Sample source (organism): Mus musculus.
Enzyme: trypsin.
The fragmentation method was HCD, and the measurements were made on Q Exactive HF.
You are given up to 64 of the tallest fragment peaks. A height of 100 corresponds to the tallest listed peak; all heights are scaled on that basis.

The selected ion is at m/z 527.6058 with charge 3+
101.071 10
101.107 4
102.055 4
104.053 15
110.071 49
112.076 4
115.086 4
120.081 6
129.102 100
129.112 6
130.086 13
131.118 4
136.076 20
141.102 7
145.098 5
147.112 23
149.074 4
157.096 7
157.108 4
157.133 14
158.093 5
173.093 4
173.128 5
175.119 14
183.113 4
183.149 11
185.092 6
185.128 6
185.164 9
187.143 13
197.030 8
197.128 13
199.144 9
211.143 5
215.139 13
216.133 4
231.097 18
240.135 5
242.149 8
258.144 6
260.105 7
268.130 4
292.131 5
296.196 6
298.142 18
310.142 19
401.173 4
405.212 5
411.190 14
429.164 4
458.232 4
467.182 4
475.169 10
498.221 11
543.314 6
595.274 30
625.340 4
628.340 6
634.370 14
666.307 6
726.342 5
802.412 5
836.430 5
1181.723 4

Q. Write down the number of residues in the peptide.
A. 14 residues in total.

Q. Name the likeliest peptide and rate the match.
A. MQKEITALAPSTM[Dioxidation]K (strong)

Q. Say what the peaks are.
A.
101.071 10 imm(Q)
101.107 4 imm(K)
102.055 4 imm(E)
104.053 15 imm(M)
110.071 49 unassigned
112.076 4 unassigned
115.086 4 unassigned
120.081 6 unassigned
129.102 100 y(1)-H2O
129.112 6 unassigned
130.086 13 y(1)-NH3
131.118 4 unassigned
136.076 20 unassigned
141.102 7 unassigned
145.098 5 unassigned
147.112 23 y(1)
149.074 4 unassigned
157.096 7 unassigned
157.108 4 unassigned
157.133 14 unassigned
158.093 5 unassigned
173.093 4 unassigned
173.128 5 unassigned
175.119 14 unassigned
183.113 4 unassigned
183.149 11 unassigned
185.092 6 unassigned
185.128 6 unassigned
185.164 9 unassigned
187.143 13 unassigned
197.030 8 unassigned
197.128 13 unassigned
199.144 9 unassigned
211.143 5 unassigned
215.139 13 unassigned
216.133 4 unassigned
231.097 18 unassigned
240.135 5 unassigned
242.149 8 unassigned
258.144 6 unassigned
260.105 7 b(2)
268.130 4 unassigned
292.131 5 y(2)-H2O
296.196 6 unassigned
298.142 18 y(5)(2+)
310.142 19 y(2)
401.173 4 unassigned
405.212 5 unassigned
411.190 14 y(3)
429.164 4 unassigned
458.232 4 unassigned
467.182 4 unassigned
475.169 10 unassigned
498.221 11 y(4)
543.314 6 unassigned
595.274 30 y(5)
625.340 4 unassigned
628.340 6 unassigned
634.370 14 unassigned
666.307 6 y(6)
726.342 5 unassigned
802.412 5 b(7)
836.430 5 unassigned
1181.723 4 unassigned

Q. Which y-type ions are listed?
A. y1, y2, y3, y4, y5 and y6.

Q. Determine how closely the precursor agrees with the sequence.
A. By calculation the m/z is 527.6056, which means an error of +0.4 ppm.

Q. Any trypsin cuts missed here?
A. 1 altogether: after K3.

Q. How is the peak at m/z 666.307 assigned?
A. It is y(6) at m/z 666.307: the last 6 residues (APSTMK), charge 1+.